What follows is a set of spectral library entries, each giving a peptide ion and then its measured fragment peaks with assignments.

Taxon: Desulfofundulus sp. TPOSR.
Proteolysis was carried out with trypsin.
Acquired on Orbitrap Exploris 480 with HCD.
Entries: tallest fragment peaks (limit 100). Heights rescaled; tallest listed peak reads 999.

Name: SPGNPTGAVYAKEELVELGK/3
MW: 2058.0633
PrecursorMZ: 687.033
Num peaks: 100
104.053 41
110.072 144
120.081 151
120.969 41
129.103 465 y1-H2O
130.087 49 y1-NH3
136.076 239 immonium Y
147.114 141 y1
155.083 64 internal PG
155.119 113
157.097 314 a2
171.114 61 internal AV
175.121 167
185.093 207 b2
187.108 50 y2-NH3
190.038 43
199.181 72
200.142 69 internal AK
203.122 111
204.135 213 y2
215.140 43
223.157 112
224.105 54 b3-H2O
227.179 49
231.116 98
235.111 92 internal YA
242.115 167 b3
244.168 115
251.152 119
263.103 108
269.126 142 internal PGN
282.181 55
311.137 146
317.219 193 y3
327.168 116 internal PTGA
328.163 118 a4
332.205 46
339.131 81 b4-NH3
356.158 360 b4
426.241 64 internal PTGAV
428.253 43 y4-H2O
446.264 141 y4
462.272 48 internal VYAK
522.794 51
545.335 94 y5
568.649 98
586.238 45
589.304 74 internal PTGAVY
633.284 87
634.289 111
640.356 76
652.350 85
658.023 306 y19+++
658.346 215
660.333 61
666.687 56
678.853 83
681.367 196
682.039 51
689.882 59
732.353 80
733.357 120
753.417 103 y14++
753.921 121 y14++ isotope
768.392 109
781.389 95 b9
787.456 88 y7
796.404 82
800.906 88
803.944 149 y15++
814.374 54
833.426 46
838.770 116
840.092 114
843.468 65 y16-H2O++
844.455 43
851.445 43
852.470 999 y16++
853.985 62
878.114 272
882.453 76
895.425 74
896.431 136
897.451 72
899.434 54
909.491 125 y17++
911.402 95
916.506 281 y8
917.494 124
927.443 86
938.003 195 y18++
952.006 68
997.473 93 b11-H2O
1024.492 110
1044.600 97 y9
1105.570 114
1115.635 147 y10
1123.562 152
1278.708 143 y11
1377.753 66
Reliability: 99%